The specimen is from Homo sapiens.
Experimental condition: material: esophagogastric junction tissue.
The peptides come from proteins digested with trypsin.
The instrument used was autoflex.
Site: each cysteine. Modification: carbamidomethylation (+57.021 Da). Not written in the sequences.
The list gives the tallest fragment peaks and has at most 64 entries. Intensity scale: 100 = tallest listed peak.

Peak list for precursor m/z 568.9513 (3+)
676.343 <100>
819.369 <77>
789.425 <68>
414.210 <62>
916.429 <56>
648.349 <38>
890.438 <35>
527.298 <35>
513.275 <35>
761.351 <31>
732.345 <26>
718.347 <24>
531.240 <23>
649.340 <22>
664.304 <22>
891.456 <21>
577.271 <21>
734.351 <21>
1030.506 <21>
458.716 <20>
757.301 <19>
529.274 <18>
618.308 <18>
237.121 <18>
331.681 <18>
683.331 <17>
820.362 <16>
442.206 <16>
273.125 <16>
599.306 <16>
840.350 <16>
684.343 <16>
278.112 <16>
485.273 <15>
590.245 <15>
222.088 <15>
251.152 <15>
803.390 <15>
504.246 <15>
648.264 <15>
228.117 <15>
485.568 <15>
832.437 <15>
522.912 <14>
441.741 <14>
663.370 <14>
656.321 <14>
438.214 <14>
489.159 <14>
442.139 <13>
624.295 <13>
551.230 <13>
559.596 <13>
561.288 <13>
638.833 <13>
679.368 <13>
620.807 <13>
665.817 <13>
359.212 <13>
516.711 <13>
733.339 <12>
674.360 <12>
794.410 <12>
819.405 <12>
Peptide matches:
  VYLHYLPSYYHLH, probability 99%
PTMs: none | Mass error: -8.2 ppm | Precursor neutral mass: 1703.832 Da | Termini: one end was not made by the enzyme | Order taken from the database: Y2-H4, Y9-H13
Annotated peaks: 732.345 = y5, 819.369 = y6 +S, 916.429 = y7 +P, 458.716 = y7(2+), 803.390 = y12(2+), 513.275 = b4, 676.343 = b5 +Y, 789.425 = b6 +L, 656.321 = y10-H2O(2+), 648.349 = a5, 414.210 = internal YLH, 527.298 = internal LHYL, 577.271 = internal YLHY